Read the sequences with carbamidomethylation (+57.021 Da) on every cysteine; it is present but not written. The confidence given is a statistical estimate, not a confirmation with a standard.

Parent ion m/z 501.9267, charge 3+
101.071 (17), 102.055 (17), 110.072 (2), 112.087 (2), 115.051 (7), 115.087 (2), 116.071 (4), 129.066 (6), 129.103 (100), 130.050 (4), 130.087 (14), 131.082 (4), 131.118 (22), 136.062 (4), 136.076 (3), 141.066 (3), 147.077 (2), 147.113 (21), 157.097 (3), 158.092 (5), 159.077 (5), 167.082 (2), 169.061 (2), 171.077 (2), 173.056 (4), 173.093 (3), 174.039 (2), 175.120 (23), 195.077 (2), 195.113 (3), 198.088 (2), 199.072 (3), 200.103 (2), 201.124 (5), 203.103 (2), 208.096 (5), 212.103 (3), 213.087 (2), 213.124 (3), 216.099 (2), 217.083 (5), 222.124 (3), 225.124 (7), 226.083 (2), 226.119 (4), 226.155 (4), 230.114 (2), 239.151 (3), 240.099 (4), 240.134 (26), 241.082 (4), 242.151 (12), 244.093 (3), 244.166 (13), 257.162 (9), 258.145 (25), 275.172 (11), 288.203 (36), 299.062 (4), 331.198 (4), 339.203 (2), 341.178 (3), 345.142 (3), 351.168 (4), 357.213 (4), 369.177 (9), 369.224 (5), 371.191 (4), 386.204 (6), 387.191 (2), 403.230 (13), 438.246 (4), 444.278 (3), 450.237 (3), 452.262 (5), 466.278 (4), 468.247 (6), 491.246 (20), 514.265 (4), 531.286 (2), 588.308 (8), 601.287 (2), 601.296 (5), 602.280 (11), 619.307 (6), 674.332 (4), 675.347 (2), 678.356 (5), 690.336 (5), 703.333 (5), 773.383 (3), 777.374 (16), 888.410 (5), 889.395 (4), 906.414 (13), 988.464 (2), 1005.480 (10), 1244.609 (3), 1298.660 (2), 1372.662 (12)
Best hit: LQEKVESAQSEQK
Estimated confidence: firm, 99%
Theoretical neutral mass: 1502.7577 Da
Precursor mass error: +0.4 ppm
Share of listed intensity explained: 50%
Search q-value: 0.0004
Protein's organism: Homo sapiens
Precursor neutral mass: 1502.758 Da
Order taken from the database: L1-Q2, S10-E11
Marked peaks:
y1-H2O 129.10
y2-NH3 258.15
y1 147.11
y4 491.25
imm Q 101.07
imm E 102.06
y7 777.37
y1-NH3 130.09
y8 906.41
b2 242.15
y12-H2O 1372.66
y5-NH3 602.28
y2 275.17
y9 1005.48
y2-H2O 257.16
b2-NH3 225.12
y5 619.31
y3-H2O 386.20
y6 690.34
y5-H2O 601.30
y8-H2O 888.41
b3 371.19
int EKV 357.21
y8-NH3 889.40
y11-H2O 1244.61
int QSE 345.14
y3-NH3 387.19
int EKV-H2O 339.20
y9-NH3 988.46

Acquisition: Sample species: Homo sapiens. The study maps chromatin-bound STAG1 (SA1) interaction partners in HCT116 cells with and without acute auxin-induced RAD21 (cohesin) degradation. SA1 immunoprecipitations from untreated, auxin-treated, control siRNA and SA1 siRNA cells, plus IgG mock pulldowns, were compared by label-free quantification in three biological replicates. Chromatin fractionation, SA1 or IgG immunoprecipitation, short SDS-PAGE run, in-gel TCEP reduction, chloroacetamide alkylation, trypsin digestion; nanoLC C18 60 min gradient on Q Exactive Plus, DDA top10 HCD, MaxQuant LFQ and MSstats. Recorded for this sample: strain: HCT116 RAD21-mAID-mClover OsTIR1; material: chromatin-bound protein immunoprecipitate. Protease: trypsin. Charge deconvolution was applied to those fragments whose charge was readable.